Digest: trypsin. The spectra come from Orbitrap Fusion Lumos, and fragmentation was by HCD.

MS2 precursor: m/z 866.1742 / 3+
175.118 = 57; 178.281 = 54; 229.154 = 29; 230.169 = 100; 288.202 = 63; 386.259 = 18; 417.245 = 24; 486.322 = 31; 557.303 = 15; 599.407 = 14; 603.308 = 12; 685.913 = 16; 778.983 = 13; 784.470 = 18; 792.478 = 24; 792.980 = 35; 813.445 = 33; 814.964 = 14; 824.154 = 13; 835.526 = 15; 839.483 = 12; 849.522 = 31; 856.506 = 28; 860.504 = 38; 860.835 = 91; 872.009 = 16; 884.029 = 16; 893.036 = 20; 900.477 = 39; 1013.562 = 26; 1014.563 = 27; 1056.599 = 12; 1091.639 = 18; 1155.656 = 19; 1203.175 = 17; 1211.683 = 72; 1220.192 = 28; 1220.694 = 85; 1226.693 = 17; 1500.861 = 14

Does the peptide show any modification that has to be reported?
Yes, the peptide bears a TMT 6/10/11-plex tag on K2 and a TMT 6/10/11-plex tag on K9.

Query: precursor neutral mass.
2595.501 Da, the result of (m/z minus 1.00728) times 3.

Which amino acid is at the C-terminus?
That is arginine (R).

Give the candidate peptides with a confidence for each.
QK(tmt)LQELQEK(tmt)LSPLGEELR
Posterior probability: 99%
Other contenders: nothing close

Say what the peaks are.
intact tag = 230.169; prec-NH3+++ M+1 = 860.835; y2 = 288.202; y1 = 175.118; y8 = 900.477; prec-NH3+++ = 860.504; b9++ M+1 = 792.980; y7 = 813.445; b2 = 486.322; b5 = 856.506; y9 M+1 = 1014.563; y9 = 1013.562; b9++ = 792.478; y3 = 417.245; b8 = 1226.693; b17-NH3++ = 1203.175; y10++ = 685.913; b11-NH3++ = 884.029; b3 = 599.407; y5 = 603.308; b5-NH3 = 839.483

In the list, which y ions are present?
y1, y2, y3, y5, y7, y8, y9 and y10.